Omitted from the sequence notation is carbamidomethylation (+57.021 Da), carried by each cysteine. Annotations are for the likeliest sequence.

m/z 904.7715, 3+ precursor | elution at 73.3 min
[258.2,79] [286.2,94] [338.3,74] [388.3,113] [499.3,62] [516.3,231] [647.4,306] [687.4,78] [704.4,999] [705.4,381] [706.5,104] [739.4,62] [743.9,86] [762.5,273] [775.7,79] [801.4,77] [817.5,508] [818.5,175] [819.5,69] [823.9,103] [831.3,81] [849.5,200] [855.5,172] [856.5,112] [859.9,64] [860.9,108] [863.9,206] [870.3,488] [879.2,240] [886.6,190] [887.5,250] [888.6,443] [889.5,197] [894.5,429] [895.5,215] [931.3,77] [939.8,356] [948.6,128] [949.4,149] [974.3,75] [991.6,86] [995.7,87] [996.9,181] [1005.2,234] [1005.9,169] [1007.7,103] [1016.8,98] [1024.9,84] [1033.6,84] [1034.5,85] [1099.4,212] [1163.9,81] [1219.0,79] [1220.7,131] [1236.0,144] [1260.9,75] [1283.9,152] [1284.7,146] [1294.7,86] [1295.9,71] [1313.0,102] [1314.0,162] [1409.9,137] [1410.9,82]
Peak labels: 388.3 y3, 516.3 y4, 647.4 y5, 704.4 y6, 817.5 y7, 888.6 y8, 859.9 y15++, 948.6 b16++, 1005.2 b17++, 1033.6 b18++, 1099.4 b19++, 1283.9 b22++, 258.2 y2-NH3, 499.3 y4-NH3, 687.4 y6-NH3, 705.4 y6 M+1, 818.5 y7 M+1, 889.5 y8 M+1
Best hit: EFEM(ox)SNLQSKIEDEQALGMQLQK (high)
Mods: oxidation on M4
Theoretical neutral mass: 2711.2782 Da
Mass error: +5.3 ppm
Share of listed intensity explained: 40%
Backbone bonds with an ion: 8 of 22
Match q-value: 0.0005
Observed mass: 2711.293 Da

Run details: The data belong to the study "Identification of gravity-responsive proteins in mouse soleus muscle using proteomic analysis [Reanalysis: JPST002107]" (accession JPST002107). Sample from Mus musculus. The peptides result from digestion with trypsin. The measurements used LTQ Orbitrap Elite as the mass spectrometer and CID for fragmentation. Fragments were measured at unit resolution, so match them within 0.5 m/z.